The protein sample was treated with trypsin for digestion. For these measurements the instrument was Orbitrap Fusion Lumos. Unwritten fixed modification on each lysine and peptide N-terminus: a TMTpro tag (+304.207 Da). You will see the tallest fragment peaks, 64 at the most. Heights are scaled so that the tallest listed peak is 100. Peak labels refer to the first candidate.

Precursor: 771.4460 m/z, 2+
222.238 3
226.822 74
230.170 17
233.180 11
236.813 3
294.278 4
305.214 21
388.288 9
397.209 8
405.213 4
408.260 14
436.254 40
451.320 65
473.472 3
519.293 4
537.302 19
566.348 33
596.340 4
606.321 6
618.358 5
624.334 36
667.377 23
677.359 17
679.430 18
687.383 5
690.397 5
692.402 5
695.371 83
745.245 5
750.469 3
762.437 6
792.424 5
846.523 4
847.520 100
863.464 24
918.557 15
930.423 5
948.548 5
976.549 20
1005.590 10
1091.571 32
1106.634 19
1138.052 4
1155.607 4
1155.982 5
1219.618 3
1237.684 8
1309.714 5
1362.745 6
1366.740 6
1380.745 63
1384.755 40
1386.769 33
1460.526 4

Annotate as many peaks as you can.
305.214: whole tag; 397.209: int(PAID); 408.260: a1+; 436.254: b1+; 451.320: y1+; 519.293: b2-H2O+; 537.302: b2+; 566.348: y2+; 596.340: a3+; 606.321: b3-H2O+; 624.334: b3+; 667.377: a4+; 677.359: b4-H2O+; 679.430: y3+; 695.371: b4+; 750.469: y4+; 762.437: p-H2O++; 792.424: b5+; 847.520: y5+; 863.464: b6+; 918.557: y6+; 948.548: a7+; 976.549: b7+; 1005.590: y7+; 1091.571: b8+; 1106.634: y8+

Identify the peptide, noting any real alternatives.
  MTSAPAIDK - firm

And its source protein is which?
Holliday junction branch migration complex subunit RuvB (ruvB, P61529), residues 82 to 90.